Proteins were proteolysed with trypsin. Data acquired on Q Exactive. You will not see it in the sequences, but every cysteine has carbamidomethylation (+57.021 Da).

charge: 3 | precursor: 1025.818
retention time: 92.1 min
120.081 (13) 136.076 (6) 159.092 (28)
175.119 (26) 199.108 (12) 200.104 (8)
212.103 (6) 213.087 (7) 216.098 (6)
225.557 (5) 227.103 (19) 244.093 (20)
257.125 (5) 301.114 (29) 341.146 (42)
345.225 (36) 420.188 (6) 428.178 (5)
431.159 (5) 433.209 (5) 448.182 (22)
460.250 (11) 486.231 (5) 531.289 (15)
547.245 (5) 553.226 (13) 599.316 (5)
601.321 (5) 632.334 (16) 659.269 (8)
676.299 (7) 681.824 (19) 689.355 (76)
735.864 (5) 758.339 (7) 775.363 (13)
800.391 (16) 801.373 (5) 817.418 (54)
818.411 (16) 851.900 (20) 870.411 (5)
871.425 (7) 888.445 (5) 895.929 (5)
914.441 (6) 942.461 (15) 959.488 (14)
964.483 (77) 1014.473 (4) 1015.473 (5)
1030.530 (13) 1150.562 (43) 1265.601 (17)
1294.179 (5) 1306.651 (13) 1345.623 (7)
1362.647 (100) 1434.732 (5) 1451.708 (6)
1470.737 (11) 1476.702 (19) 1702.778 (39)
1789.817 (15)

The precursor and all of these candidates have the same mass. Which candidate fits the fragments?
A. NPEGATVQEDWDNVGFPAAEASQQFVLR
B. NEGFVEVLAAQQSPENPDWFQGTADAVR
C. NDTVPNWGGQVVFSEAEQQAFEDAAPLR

B, which is NEGFVEVLAAQQSPENPDWFQGTADAVR.

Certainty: almost certain
Fragment ions: 1362.647 y12; 964.483 y9; 689.355 y7; 817.418 y8; 1150.562 y10; 341.146 internal PEN; 1702.778 y15; 345.225 y3; 301.114 b3; 159.092 Imm-W; 175.119 y1; 448.182 b4; 851.900 y15 2+; 244.093 b2; 1476.702 y13; 227.103 internal PE; 681.824 y12 2+; 1265.601 y11; 632.334 y6; 800.391 y8-NH3; 531.289 y5; 942.461 b9-NH3; 1789.817 y16; 959.488 b9; 120.081 Imm-F; 775.363 b7; 1030.530 b10; 553.226 internal PENPD; 199.108 internal PE-CO; 460.250 y4; 1470.737 b14; 659.269 b6-NH3; 200.104 internal AQ; 871.425 b8-NH3; 213.087 internal PD; 676.299 b6; 758.339 b7-NH3; 1345.623 y12-NH3; 216.098 a2; 212.103 internal NP; 420.188 a4; 431.159 b4-NH3; 428.178 internal SPEN; 257.125 internal QQ; 888.445 b8; 547.245 b5; 433.209 internal EGFV; 1014.473 y18-H2O 2+